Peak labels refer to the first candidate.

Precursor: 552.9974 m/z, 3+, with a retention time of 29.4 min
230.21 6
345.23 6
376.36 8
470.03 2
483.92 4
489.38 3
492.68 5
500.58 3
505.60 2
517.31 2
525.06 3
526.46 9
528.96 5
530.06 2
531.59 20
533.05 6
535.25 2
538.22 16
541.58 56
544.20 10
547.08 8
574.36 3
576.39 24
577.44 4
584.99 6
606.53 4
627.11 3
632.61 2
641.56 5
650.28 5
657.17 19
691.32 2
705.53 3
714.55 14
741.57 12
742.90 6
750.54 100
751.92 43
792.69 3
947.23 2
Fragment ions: 345.23 -> b1; 376.36 -> y1; 483.92 -> b4^2+; 489.38 -> y2; 525.06 -> y5^2+; 541.58 -> b5^2+; 576.39 -> y3; 577.44 -> y3 M+1; 584.99 -> b6^2+; 606.53 -> y6^2+; 641.56 -> b7^2+; 657.17 -> y7^2+; 691.32 -> y4
Candidate peptides:
#1 [+229.1629]-DTYK[+229.1629]DSIK[+229.1629] - 99%
Modifications: a TMT 6/10/11-plex tag on the N-terminus, a TMT 6/10/11-plex tag on K4 and a TMT 6/10/11-plex tag on K8; Mass error: +0.1 ppm; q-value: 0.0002; Source protein: Kinetochore protein Spc25 (SPC25, Q9HBM1); Location: 34-41; Neutral mass: 1655.970 Da; Order not shown by the fragments: none

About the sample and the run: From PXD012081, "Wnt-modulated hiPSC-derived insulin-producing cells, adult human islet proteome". Source organism: Homo sapiens. Sample conditions: run type: fraction series; material: hiPSC-derived pancreatic endocrine cells and adult pancreatic islets (mixed in TMT pool); extract: basic pH reversed-phase peptide fraction. Peptides were generated by digestion with trypsin. Which instrument and fragmentation? Orbitrap Fusion and CID. Fragment masses are of low resolution, good to about 0.5 m/z.